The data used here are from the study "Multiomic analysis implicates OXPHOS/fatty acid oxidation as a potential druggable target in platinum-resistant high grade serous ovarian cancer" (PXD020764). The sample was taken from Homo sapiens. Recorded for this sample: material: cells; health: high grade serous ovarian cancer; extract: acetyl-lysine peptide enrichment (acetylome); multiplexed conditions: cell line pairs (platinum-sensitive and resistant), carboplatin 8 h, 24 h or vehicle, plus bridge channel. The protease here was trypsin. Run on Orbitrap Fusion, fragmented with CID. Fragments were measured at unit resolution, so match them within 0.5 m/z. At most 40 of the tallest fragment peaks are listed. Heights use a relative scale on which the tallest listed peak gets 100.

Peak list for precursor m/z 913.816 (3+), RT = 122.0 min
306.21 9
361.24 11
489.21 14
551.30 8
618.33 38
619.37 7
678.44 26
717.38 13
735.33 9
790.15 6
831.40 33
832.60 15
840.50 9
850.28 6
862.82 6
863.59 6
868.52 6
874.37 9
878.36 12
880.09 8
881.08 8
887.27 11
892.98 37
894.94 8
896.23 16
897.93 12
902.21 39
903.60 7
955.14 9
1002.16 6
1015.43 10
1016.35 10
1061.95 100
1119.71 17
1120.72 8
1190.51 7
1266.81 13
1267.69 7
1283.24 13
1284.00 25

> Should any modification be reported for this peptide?
Yes, this peptide has a TMT 6/10/11-plex tag on the N-terminus and acetylation on K15.

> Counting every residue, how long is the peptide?
23 residues in total.

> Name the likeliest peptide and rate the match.
(tmt)-ATYIGPSTVFGSSGK(ac)LANVEQWR (99%)

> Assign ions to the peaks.
1061.95: b19++ | 902.21: y7 or y16-H2O++ | 618.33: y4 | 831.40: y6 | 678.44: b4 | 1119.71: b9 | 489.21: y3 | 1283.24: b22++ | 717.38: y5 | 1266.81: b10 | 361.24: y2 | 1015.43: y8 | 735.33: b5 | 1120.72: b9 M+1 | 1190.51: b21++ | 619.37: y4 M+1 | 1267.69: b10 M+1 | 862.82: b15++

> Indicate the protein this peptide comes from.
Protein HIRA (HIRA, P54198), residues 100 to 122.

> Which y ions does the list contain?
y2, y3, y4, y5, y6 and y8.

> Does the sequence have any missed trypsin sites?
Zero missed sites.